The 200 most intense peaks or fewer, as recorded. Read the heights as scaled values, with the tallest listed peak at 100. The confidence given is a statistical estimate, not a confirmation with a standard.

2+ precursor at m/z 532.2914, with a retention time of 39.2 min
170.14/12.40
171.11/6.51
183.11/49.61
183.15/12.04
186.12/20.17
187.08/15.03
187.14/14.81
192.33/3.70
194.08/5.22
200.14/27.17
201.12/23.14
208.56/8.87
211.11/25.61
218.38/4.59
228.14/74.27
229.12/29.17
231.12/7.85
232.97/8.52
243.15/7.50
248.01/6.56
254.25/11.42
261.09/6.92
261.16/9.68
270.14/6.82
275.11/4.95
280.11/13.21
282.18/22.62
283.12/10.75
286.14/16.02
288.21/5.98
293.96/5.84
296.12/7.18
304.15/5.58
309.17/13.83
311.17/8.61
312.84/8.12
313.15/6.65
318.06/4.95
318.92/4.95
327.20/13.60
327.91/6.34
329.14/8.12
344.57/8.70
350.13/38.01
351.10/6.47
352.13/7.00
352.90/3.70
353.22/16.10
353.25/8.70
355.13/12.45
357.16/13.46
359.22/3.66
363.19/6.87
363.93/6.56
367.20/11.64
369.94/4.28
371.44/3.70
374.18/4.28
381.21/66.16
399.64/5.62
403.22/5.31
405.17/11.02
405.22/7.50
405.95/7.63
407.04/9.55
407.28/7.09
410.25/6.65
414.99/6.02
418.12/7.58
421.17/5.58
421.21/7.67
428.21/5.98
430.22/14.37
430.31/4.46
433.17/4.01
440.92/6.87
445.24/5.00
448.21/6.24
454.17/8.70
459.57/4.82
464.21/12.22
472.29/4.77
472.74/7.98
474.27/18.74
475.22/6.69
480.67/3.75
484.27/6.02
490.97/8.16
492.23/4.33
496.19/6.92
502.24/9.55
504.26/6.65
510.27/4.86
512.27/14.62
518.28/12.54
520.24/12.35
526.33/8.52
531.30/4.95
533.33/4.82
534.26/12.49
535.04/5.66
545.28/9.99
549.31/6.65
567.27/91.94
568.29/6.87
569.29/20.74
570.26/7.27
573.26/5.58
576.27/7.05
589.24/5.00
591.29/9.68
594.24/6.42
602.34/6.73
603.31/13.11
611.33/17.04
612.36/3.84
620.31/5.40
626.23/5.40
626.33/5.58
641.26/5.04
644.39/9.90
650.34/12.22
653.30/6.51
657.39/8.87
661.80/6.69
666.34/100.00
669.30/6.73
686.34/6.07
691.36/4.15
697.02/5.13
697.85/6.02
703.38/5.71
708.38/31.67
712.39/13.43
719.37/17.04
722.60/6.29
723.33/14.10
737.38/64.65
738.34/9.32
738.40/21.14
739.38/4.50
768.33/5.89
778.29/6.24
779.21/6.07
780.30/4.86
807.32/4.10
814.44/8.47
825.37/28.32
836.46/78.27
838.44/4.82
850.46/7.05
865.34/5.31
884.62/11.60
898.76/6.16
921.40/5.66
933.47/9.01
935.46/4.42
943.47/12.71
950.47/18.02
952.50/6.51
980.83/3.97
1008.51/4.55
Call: LNVAVGEYAK
ID confidence: 0.99
Alternative assignments: n/a
Chemical formula: C48H78N12O15 | Theoretical neutral mass: 1062.5710 Da | Mass error: -2.5 ppm | Share of listed intensity explained: 32% | Backbone bonds with an ion: 5 of 9 | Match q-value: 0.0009 | Source protein: Isoamyl acetate-hydrolyzing esterase 1 homolog (Iah1, Q711G3) | Measured neutral mass: 1062.568 Da
What each peak is: a(2) (200.14), b(2)-17 (211.11), b(2) (228.14), int VGE (286.14), b(3) (327.20), int GEY (350.13), y(3) (381.21), int GEYA (421.17), y(5) (567.27), y(6) (666.34), y(7)-18 (719.37), y(7) (737.38), y(8) (836.46), y(9)-17 (933.47)

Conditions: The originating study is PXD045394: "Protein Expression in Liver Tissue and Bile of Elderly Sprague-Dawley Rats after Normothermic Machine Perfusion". Sample from Rattus norvegicus. The sample: strain: Sprague-Dawley; material: liver tissue. Enzymatic digestion was performed using trypsin. Acquisition instrument: impact II.